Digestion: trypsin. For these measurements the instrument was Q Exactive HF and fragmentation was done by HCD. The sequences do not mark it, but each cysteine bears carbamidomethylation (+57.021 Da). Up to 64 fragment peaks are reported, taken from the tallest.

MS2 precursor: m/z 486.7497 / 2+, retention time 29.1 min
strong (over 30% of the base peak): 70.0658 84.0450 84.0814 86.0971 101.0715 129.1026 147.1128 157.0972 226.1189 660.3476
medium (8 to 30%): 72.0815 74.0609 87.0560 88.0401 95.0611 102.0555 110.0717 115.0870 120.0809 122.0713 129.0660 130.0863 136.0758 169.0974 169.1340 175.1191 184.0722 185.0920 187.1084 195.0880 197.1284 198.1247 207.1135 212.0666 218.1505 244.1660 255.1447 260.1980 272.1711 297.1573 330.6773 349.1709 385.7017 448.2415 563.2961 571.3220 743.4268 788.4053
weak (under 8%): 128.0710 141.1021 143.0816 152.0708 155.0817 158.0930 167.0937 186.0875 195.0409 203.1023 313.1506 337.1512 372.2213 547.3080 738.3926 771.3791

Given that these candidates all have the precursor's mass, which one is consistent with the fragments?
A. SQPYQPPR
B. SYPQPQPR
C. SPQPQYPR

C, sequence SPQPQYPR.

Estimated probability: 99%
Peak identities: Imm-P = 70.0658 | Imm-Q-NH3 = 84.0450 | Imm-Q = 101.0715 | Imm-Y = 136.0758 | a2 = 157.0972 | y1-NH3 = 158.0930 | y1 = 175.1191 | b2 = 185.0920 | y2-NH3 = 255.1447 | y2 = 272.1711 | b3 = 313.1506 | y5^2 = 330.6773 | y4 = 563.2961 | y5 = 660.3476 | y6-NH3 = 771.3791 | y6 = 788.4053